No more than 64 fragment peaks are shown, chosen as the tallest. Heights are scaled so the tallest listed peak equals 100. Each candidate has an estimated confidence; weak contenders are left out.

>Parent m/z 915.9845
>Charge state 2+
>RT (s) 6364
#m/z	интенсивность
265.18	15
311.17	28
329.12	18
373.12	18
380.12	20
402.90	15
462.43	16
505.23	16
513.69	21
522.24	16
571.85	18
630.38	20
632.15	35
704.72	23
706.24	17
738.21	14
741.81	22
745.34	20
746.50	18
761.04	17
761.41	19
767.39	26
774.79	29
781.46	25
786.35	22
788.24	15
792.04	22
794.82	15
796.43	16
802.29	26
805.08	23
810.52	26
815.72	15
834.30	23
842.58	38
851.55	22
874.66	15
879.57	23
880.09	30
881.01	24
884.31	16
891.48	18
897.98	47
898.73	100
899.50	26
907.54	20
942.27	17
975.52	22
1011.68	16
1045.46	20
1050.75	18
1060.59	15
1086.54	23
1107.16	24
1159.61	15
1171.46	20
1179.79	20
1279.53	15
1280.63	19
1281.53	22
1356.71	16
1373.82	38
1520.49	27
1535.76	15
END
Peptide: QAVITTELTEIVAGAESV [0.90]
Elemental formula: C79H135N19O30 | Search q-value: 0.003 | From protein: ATP synthase subunit gamma (AB1Y20_003117, A0AB34JB12) | Organism: Prymnesium parvum | Observed mass: 1829.954 Da | Order taken from the database: Q1-L8, V12-A13, G14-V18
Interpreted peaks: 462.43: y5+, 632.15: y7+, 745.34: y8+, 874.66: y9+, 975.52: y10+, 1086.54: b10+, 1280.63: b12-H2O+

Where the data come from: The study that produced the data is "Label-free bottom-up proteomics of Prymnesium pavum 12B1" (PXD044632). The analysed material came from Prymnesium parvum. The sample: strain: 12B1; material: lyophilized cell pellet; extract: tryptic peptides (urea/SDS lysate). For digestion, trypsin was used. Fragmentation was carried out by CID, with Orbitrap Fusion as the instrument. Fragments were measured at unit resolution, so match them within 0.5 m/z.